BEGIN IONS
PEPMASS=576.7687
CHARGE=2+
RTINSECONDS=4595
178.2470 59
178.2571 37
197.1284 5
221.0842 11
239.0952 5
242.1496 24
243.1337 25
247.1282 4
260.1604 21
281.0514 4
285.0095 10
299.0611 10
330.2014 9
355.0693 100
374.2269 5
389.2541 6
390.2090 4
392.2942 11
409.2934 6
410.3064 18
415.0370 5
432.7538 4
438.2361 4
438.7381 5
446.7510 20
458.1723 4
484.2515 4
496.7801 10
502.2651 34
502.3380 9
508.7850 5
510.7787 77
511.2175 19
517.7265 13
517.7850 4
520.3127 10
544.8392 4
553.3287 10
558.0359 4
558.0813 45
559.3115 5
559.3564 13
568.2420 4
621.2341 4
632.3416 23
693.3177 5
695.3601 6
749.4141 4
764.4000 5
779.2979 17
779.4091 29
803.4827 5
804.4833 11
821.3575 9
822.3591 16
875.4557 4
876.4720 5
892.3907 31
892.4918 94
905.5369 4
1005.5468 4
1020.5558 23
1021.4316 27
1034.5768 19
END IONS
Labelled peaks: 374.2269 [y3 +IEL]; 695.3601 [y6 +YGT]; 458.1723 [b3 +FM[Oxidation]Y]; 621.2341 [b4 +Y]; 779.2979 [b6 +GT]; 892.3907 [b7 +I]; 1021.4316 [b8 +E]; 243.1337 [y2-H2O]
Suggested sequence: FM[Oxidation]YYGTIEL [0.90]
Chemical formula: C55H77N9O16S; Calculated mass: 1151.5209 Da; Precursor error: +1.7 ppm; Bond coverage: 5 of 8; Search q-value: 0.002; Source protein: Kelch-like protein 15 (KLHL15, Q96M94); Taxon: Homo sapiens; Precursor neutral mass: 1151.523 Da
Another precursor seems to contribute: KLFNEFIQL (2+, m/z 576.33): 260.1604 [y2]; 389.2541 [b3]; 520.3127 [y4]; 632.3416 [b5]; 779.4091 [b6]; 892.4918 [b7]

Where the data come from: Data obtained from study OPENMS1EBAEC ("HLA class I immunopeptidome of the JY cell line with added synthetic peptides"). This sample is of Homo sapiens origin. Experimental condition: strain: JY cell line. Was there a digestion step? No, the peptides were measured without protease treatment. Note that fragmentation was by CID.